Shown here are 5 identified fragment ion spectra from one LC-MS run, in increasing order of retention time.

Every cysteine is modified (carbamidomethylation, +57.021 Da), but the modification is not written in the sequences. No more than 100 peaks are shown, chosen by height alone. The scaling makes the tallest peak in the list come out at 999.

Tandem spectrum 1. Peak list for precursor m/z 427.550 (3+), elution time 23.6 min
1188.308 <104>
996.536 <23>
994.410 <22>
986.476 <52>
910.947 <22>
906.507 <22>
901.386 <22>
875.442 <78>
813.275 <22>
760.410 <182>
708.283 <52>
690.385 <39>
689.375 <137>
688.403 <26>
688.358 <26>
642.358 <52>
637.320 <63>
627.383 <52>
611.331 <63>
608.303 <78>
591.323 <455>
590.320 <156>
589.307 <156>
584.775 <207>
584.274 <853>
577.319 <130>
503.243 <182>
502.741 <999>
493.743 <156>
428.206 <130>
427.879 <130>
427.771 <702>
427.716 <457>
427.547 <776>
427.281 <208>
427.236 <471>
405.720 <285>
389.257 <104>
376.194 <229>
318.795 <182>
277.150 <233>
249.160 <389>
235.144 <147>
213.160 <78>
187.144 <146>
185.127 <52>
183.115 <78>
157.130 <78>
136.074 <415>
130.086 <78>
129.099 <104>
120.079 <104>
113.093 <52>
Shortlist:
  LYEDAYHTLR (very high)
Chemical formula: C58H85N15O18
Share of listed intensity explained: 49%
Precursor neutral mass: 1279.628 Da
Fragment ions: 136.074: imm Y, 249.160: a2, 277.150: b2, 389.257: y3, 427.547: p+++, 427.879: p+++ isotope, 493.743: y8-H2O++, 502.741: y8++, 503.243: y8++ isotope, 584.274: y9++, 584.775: y9++ isotope, 689.375: y5, 760.410: y6, 875.442: y7, 986.476: y8-H2O

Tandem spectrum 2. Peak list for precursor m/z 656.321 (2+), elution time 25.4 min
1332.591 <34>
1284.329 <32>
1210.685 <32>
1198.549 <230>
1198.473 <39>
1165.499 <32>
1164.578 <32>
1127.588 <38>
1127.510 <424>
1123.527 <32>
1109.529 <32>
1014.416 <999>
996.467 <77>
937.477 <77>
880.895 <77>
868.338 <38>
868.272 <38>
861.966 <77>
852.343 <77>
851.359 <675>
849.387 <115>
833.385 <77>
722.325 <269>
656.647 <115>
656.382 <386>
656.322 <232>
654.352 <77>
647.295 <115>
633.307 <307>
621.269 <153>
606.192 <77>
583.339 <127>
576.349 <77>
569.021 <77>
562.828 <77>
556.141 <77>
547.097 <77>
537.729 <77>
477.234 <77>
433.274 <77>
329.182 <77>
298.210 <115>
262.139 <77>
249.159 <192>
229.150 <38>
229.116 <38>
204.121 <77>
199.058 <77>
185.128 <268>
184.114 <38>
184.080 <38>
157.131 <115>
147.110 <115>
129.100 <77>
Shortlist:
  LALYETETEDK (very high)
Chemical formula: C57H90N12O23
Share of listed intensity explained: 54%
Precursor neutral mass: 1310.627 Da
Fragment ions: 129.100: y1-H2O, 147.110: y1, 157.131: a2, 185.128: b2, 262.139: y2, 298.210: b3, 477.234: ALYE internal, 621.269: y5, 656.322: p++, 722.325: y6, 851.359: y7, 1014.416: y8, 1127.510: y9, 1198.549: y10

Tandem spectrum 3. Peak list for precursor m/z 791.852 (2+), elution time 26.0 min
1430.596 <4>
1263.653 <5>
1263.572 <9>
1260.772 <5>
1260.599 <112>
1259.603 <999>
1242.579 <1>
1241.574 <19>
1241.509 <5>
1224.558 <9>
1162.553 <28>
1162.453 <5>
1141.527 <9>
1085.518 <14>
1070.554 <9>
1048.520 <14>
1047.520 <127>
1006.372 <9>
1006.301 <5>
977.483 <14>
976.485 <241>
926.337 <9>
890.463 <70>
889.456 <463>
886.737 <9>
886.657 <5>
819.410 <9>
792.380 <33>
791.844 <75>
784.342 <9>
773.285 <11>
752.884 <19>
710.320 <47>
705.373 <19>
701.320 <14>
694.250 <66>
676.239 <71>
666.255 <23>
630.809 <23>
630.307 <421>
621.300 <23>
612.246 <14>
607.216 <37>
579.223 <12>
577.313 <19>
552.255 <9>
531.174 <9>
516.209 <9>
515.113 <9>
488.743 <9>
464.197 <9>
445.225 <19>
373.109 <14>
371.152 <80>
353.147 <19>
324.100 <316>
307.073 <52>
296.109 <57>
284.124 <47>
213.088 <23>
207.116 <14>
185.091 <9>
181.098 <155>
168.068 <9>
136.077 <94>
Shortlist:
  YCPDASPSGATGMLR (very high)
Chemical formula: C65H103N19O23S2
Share of listed intensity explained: 83%
Precursor neutral mass: 1581.689 Da
Fragment ions: 136.077: imm Y, 185.091: SP internal, 213.088: PD internal, 284.124: PDA internal, 296.109: a2, 324.100: b2, 445.225: y9++, 488.743: y10++, 577.313: y5, 579.223: a5, 607.216: b5, 621.300: y13-H2O++, 630.307: y13++, 630.809: y13++ isotope, 666.255: a6, 676.239: b6-H2O, 694.250: b6, 701.320: y14-H2O++, 705.373: y7, 710.320: y14++, 773.285: b7-H2O, 889.456: y9, 890.463: y9 isotope, 976.485: y10, 977.483: y10 isotope, 1047.520: y11, 1048.520: y11 isotope, 1162.553: y12, 1259.603: y13, 1260.599: y13 isotope

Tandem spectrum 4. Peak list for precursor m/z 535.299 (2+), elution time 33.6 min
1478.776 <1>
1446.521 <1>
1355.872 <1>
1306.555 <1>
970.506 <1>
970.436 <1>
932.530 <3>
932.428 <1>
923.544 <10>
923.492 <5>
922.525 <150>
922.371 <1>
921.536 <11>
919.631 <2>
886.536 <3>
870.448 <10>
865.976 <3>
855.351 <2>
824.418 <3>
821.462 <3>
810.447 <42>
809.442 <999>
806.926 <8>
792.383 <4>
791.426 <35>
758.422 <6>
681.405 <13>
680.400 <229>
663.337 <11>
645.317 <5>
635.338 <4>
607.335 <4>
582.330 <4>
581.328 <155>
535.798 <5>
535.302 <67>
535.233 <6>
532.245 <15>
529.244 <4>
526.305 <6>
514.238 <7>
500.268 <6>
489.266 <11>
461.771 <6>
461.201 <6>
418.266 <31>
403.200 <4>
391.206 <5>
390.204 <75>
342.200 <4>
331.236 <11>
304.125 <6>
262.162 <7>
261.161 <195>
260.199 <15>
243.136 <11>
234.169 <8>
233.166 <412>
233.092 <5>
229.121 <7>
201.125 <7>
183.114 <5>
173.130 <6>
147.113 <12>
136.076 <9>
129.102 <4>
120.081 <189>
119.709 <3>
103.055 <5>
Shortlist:
  FLEVYSALK (very high)
Chemical formula: C52H80N10O14
Share of listed intensity explained: 94%
Precursor neutral mass: 1068.583 Da
Fragment ions: 120.081: imm F, 129.102: y1-H2O, 136.076: imm Y, 147.113: y1, 201.125: y4-NH3++, 229.121: EV internal, 233.166: a2, 234.169: a2 isotope, 243.136: LE internal, 260.199: y2, 261.161: b2, 262.162: b2 isotope, 331.236: y3, 342.200: LEV internal, 390.204: b3, 391.206: b3 isotope, 418.266: y4, 461.771: y8++, 489.266: b4, 535.302: p++, 581.328: y5, 582.330: y5 isotope, 680.400: y6, 681.405: y6 isotope, 791.426: y7-H2O, 809.442: y7, 810.447: y7 isotope, 922.525: y8, 923.492: b8

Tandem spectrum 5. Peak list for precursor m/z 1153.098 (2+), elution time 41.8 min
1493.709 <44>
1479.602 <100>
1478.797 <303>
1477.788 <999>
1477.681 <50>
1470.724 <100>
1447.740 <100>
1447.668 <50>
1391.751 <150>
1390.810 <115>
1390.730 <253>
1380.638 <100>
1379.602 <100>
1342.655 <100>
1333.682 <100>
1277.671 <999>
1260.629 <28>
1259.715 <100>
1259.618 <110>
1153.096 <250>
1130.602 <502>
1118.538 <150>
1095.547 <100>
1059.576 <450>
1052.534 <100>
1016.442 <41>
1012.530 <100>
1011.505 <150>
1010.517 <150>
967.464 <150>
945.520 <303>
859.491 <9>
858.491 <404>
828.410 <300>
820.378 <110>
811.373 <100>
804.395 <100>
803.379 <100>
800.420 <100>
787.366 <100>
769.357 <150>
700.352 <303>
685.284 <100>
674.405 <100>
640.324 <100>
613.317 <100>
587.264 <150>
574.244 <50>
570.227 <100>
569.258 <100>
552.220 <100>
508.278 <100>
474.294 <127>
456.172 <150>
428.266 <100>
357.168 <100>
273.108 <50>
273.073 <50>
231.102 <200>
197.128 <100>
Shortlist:
  ITEENLQSIFANSPSSLDVLK (very high)
Chemical formula: C101H165N25O36
Share of listed intensity explained: 62%
Precursor neutral mass: 2304.181 Da
Fragment ions: 197.128: b2-H2O, 474.294: y4, 569.258: b5-H2O, 587.264: b5, 674.405: y6, 700.352: b6, 811.373: b7-NH3, 828.410: b7, 858.491: y8, 859.491: y8 isotope, 945.520: y9, 1010.517: b9-H2O, 1011.505: b9-NH3, 1059.576: y10, 1130.602: y11, 1153.096: p++, 1277.671: y12, 1342.655: b12-H2O, 1390.730: y13, 1477.788: y14, 1478.797: y14 isotope

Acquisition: Sample species: Actinidia chinensis. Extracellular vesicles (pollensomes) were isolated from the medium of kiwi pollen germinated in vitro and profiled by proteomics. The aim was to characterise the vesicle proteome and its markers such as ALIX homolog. Conditions of this sample: material: extracellular vesicles from pollen; treatment: germinated pollen; medium: germination medium (10% sucrose, boric acid, calcium nitrate). Digestion: trypsin. The instrument used was TripleTOF 6600.